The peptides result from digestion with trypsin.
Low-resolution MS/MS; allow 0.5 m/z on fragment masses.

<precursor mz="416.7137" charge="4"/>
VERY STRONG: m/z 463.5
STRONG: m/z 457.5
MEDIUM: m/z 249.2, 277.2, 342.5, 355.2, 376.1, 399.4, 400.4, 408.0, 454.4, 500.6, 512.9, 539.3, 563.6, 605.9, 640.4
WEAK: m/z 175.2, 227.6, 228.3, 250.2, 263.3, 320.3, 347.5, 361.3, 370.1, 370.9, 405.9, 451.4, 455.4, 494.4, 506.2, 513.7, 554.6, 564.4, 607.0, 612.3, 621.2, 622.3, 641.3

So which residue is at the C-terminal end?
Lysine [K].

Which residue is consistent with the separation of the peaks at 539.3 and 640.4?
The gap equals 101.1 and corresponds to threonine (T), which has a residue mass of 101.0.

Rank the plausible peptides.
FEFDTVDKIDVAHK
Conf.: 0.99

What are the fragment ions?
355.2 -> y3 +AHK | 405.9 -> y7^2 | 512.9 -> y9^2 +VD | 563.6 -> y10^2 +T | 376.1 -> y10^3 | 277.2 -> b2 +FE | 539.3 -> b4 +FD | 640.4 -> b5 +T | 605.9 -> b10^2 | 249.2 -> a2 | 463.5 -> y8^2 or y12^3 | 641.3 -> b5 M+1

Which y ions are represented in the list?
y3, y7, y9 and y10.

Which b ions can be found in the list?
b2, b4, b5 and b10.

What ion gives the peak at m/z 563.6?
The signal at m/z 563.6 is annotated y10^2: the last 10 residues (TVDKIDVAHK), charge 2+.

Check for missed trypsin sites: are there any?
1; cleavage was missed after K8.